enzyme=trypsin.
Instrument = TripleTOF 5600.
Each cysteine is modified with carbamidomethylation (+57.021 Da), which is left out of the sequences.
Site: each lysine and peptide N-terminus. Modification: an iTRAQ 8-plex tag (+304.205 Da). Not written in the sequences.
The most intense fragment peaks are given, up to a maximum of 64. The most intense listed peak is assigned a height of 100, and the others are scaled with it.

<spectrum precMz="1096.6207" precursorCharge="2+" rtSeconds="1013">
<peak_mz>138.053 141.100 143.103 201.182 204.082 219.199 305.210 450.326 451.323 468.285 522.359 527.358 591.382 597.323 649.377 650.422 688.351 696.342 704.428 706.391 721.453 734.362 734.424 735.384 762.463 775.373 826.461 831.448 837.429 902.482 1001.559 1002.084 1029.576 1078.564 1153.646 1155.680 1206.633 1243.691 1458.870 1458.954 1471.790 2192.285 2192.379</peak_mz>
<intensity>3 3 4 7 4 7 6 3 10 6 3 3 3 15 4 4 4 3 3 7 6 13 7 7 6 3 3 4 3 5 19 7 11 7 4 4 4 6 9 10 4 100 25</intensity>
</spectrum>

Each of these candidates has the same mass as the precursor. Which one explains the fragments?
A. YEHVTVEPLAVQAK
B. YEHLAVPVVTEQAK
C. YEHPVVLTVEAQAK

C

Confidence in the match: 99%
Fragment assignments: 305.210: whole tag, 451.323: y1, 468.285: b1, 522.359: y2, 597.323: b2, 650.422: y3, 704.428: y4-NH3, 706.391: a3, 721.453: y4, 734.362: b3, 831.448: b4, 1029.576: b6, 1243.691: b8, 1458.870: y11, 1471.790: b10, 2192.285: precursor